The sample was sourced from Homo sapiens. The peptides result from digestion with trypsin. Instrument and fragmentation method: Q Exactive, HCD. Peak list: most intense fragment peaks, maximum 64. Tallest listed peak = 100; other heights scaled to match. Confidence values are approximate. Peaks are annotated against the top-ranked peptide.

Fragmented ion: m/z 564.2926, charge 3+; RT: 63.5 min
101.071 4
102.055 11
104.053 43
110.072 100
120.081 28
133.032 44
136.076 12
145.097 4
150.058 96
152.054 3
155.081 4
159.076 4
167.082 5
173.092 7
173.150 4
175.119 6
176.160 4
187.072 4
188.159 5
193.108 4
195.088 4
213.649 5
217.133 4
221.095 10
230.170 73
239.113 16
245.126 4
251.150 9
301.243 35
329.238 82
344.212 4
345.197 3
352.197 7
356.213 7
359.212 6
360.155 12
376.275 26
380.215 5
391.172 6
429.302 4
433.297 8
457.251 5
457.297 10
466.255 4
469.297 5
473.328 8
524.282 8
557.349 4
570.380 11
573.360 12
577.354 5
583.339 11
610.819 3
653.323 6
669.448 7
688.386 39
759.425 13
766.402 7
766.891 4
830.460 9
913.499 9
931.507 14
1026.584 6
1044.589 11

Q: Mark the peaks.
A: 104.053 -> imm M; 110.072 -> imm H; 120.081 -> imm F; 145.097 -> internal AT-28; 150.058 -> y1; 155.081 -> internal AT-18; 159.076 -> internal DA-28; 173.092 -> internal AT; 187.072 -> internal DA; 221.095 -> y2; 230.170 -> intact tag; 239.113 -> internal HT; 251.150 -> internal LH; 301.243 -> a1; 329.238 -> b1; 352.197 -> internal TLH; 360.155 -> internal PFD; 573.360 -> b3; 688.386 -> b4; 759.425 -> b5; 830.460 -> b6; 913.499 -> b7-18; 931.507 -> b7; 1026.584 -> b8-18; 1044.589 -> b8

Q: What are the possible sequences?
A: (tmt)-VPFDAATLHTSTAM, probability 0.99

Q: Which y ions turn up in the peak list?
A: y1 and y2.